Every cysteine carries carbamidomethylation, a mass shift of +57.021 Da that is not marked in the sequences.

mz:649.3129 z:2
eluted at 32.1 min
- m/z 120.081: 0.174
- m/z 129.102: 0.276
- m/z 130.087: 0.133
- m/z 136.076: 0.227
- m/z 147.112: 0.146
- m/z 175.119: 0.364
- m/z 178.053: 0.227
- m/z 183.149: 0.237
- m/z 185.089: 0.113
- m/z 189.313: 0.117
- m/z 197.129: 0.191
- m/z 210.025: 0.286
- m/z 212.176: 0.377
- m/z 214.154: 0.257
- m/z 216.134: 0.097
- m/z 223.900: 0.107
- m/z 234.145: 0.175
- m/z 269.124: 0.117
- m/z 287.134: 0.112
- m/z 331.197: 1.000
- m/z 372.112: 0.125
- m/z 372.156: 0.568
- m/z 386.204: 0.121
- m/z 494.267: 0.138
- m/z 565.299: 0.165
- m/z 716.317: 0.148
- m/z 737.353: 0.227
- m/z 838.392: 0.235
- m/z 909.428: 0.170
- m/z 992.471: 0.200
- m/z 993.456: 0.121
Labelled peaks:
y1-H2O 129.10
y1-NH3 130.09
imm Y 136.08
y1 147.11
a2 214.15
y2-H2O 216.13
y2 234.15
y3 331.20
b3-NH3 372.16
y4 494.27
y5 565.30
y7 737.35
y8 838.39
y9 909.43
y10-CH4SO 992.47
Likeliest peptide: QLM[Oxidation]ATGDAYPSK
Confidence: probable, 90%
Modifications: oxidation on M3; Molecular formula: C55H88N14O20S; Mass error: +7.1 ppm; Share of listed intensity explained: 58%; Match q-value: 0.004; Observed mass: 1296.611 Da; Order taken from the database: Q1-M3, G6-D7

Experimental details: Proteins were proteolysed with trypsin. Peptides were fragmented with HCD and the spectra were recorded on Q Exactive.